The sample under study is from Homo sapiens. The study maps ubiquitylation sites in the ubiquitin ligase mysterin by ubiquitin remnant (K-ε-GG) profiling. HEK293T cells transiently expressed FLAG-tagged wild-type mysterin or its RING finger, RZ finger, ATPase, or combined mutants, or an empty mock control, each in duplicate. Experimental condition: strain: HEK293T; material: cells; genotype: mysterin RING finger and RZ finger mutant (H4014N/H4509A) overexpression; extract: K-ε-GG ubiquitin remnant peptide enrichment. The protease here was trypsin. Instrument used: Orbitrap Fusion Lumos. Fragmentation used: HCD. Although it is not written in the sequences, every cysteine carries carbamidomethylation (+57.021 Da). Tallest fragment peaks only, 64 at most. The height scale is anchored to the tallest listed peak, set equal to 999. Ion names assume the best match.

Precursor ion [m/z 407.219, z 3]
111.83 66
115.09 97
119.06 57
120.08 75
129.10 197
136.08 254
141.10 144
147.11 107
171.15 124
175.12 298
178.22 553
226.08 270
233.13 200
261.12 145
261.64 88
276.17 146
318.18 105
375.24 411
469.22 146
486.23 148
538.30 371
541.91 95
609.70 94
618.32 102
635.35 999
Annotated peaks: y1+ +R = 175.12 | y2+ +T = 276.17 | y3+ +V = 375.24 | y4+ +Y = 538.30 | y5+ +P = 635.35 | y5++ = 318.18 | b3+ +ENK(gg) = 486.23 | y5-NH3+ = 618.32 | b2-H2O+ = 226.08 | int(PY-CO) = 233.13 | int(PY) = 261.12 | Imm-Y = 136.08
Best match: ENK(gg)VPYVTR
Reliability: near certain
Not ruled out: -
PTMs: a diglycine remnant of ubiquitin on K3; Elemental formula: C53H86N16O17; Calculated mass: 1218.6357 Da; Cleavages seen: 6 of 8; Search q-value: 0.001; Observed mass: 1218.635 Da; Order not shown by the fragments: E1-K3